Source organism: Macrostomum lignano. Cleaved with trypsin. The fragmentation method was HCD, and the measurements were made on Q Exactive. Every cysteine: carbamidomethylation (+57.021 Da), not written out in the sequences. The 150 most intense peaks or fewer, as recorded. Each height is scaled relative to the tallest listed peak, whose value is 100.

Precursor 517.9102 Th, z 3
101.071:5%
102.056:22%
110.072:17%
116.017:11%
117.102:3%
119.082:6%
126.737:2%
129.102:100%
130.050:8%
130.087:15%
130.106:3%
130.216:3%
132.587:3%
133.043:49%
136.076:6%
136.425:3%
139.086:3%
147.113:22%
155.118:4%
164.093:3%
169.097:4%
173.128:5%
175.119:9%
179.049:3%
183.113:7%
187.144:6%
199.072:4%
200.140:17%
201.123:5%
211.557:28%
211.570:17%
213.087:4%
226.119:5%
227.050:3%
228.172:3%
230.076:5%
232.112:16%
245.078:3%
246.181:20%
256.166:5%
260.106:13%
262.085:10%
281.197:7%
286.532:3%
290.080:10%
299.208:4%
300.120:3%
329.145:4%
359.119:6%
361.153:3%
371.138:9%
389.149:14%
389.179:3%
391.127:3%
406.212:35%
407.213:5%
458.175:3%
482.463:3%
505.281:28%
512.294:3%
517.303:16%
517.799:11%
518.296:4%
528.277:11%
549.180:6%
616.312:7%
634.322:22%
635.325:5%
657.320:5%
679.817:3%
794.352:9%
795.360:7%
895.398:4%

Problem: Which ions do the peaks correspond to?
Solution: 129.10 -> y1-H2O | 133.04 -> C(cam) immonium | 406.21 -> y3 | 505.28 -> y4 | 147.11 -> y1 | 102.06 -> E immonium | 634.32 -> y5 | 246.18 -> y2 | 200.14 -> b2 | 130.09 -> y1-NH3 | 389.15 -> int(CEV) | 528.28 -> b5 | 371.14 -> int(CEV-H2O) | 794.35 -> y6 | 616.31 -> y5-H2O | 795.36 -> y6 isotope | 281.20 -> b3-H2O | 183.11 -> b2-NH3 | 359.12 -> int(NDE) | 549.18 -> int(CEVC) | 657.32 -> b6 | 407.21 -> y3 isotope | 635.33 -> y5 isotope | 299.21 -> b3 | 895.40 -> y7 | 329.15 -> int(VND) | 130.11 -> y1-H2O isotope | 391.13 -> int(ETC) | 228.17 -> y2-H2O

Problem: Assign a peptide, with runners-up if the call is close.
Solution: AKVNDETCEVCVK
Confidence: 0.99

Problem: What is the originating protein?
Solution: Mesencephalic astrocyte-derived neurotrophic factor homolog (A0A1I8HMC0), residues 18 to 30; it is shared, with other genes numbering 1.

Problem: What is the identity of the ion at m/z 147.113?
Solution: m/z 147.113 corresponds to y1, i.e. the last residue (K), charge 1+.

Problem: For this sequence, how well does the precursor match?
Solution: Since the calculated m/z is 517.9096, the error works out to +1.2 ppm.

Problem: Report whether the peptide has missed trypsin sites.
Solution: 1 missed: after K2.